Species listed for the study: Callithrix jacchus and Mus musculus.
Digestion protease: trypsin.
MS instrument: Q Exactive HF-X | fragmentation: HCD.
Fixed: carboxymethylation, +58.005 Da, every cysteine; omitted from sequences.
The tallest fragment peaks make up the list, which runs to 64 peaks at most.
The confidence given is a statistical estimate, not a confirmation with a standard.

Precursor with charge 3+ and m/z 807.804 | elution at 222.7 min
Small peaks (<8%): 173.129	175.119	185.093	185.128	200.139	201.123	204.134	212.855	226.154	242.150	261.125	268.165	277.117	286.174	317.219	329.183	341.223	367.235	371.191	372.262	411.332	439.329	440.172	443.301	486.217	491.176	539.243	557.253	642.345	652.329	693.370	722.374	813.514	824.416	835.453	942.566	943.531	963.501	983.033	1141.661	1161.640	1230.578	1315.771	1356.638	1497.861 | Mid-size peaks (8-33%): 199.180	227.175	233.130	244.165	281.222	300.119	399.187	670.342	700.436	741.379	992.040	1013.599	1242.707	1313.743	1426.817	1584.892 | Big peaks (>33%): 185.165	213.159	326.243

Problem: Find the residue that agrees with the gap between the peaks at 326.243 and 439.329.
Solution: The spacing comes out at 113.086. That corresponds to leucine or isoleucine (L/I), residue mass 113.084.

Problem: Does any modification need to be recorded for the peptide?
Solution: None to report.

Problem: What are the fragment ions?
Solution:
y2 +PK 244.165
y3 +K 372.262
y4 +A 443.301
y7 +GSI 700.436
y8 +I 813.514
y9 +E 942.566
y10 +A 1013.599
y11 +Q 1141.661
y12 +T 1242.707
y13 +A 1313.743
y14 +L 1426.817
y15 +A 1497.861
y16 +S 1584.892
y19²⁺ +SDV 943.531
y20²⁺ +P 992.040
b2 +VL 213.159
b3 +L 326.243
b4 +L 439.329
y2-H2O 226.154
y20-H2O²⁺ 983.033
a2 185.165
a4 411.332
SI-CO internal 173.129
PS internal 185.093
AL internal 185.128
LL-CO internal 199.180
AK internal 200.139
SI internal 201.123
LL internal 227.175
LAT-H2O internal 268.165
LAT internal 286.174
PSD internal 300.119
GSIA internal 329.183
AEIG internal 371.191
PSDV internal 399.187
PSDVS internal 486.217
PSDVSA internal 557.253

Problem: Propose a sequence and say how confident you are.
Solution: VLLLPSDVSALATQAEIGSIAKPK
ID confidence: secure, 99%
Not ruled out: -

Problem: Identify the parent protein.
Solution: Reticulon (RTN4, F7ICF0, Callithrix jacchus), residues 950 to 973.

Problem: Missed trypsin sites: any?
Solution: Zero.